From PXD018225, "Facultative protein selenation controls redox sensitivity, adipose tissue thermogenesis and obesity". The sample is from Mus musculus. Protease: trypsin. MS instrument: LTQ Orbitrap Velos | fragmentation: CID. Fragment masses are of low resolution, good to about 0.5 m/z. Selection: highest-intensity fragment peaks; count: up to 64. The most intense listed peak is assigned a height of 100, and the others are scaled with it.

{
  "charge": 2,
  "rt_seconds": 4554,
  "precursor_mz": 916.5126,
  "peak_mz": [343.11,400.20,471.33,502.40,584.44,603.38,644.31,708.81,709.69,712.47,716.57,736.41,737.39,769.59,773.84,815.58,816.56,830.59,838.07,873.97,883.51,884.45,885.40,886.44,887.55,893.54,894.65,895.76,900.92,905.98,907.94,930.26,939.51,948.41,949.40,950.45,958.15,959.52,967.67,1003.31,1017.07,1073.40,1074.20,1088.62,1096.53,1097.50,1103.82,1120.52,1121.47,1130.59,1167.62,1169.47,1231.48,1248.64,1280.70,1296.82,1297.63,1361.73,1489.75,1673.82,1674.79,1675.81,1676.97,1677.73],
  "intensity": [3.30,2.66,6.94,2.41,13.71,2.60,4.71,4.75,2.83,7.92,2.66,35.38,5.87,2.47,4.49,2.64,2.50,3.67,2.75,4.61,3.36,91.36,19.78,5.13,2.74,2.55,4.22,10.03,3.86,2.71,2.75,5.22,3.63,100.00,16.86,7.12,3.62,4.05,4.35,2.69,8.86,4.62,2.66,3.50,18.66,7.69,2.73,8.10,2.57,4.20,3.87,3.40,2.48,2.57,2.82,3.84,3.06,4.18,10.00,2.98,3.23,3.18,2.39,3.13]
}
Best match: (+229.16)-LGALQGDPDALTLYR
Estimated confidence: confident, 99%
Mods: a TMT 6/10/11-plex tag on the N-terminus | Molecular formula: C79[13C]4H135N20[15N]O25 | Calculated monoisotopic mass: 1831.0043 Da | Mass error: +3.5 ppm | Share of listed intensity explained: 70% | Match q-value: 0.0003 | Precursor neutral mass: 1831.011 Da | Stretches of unproven order: P8-D9, T12-R15
Assignments:
y6	736.41
y8 +PD	948.41
y10 +GD	1120.52
y11 +Q	1248.64
y12 +L	1361.73
y14 +GA	1489.75
b1 +(+229.16)-L	343.11
b2 +G	400.20
b3 +A	471.33
b4 +L	584.44
b5 +Q	712.47
b6 +G	769.59
b7 +D	884.45
b9 +PD	1096.53
b10 +A	1167.62
b11 +L	1280.70
y11-NH3	1231.48
y6 iso1	737.39
b7 iso1	885.40
y8 iso1	949.40
b9 iso1	1097.50
y10 iso1	1121.47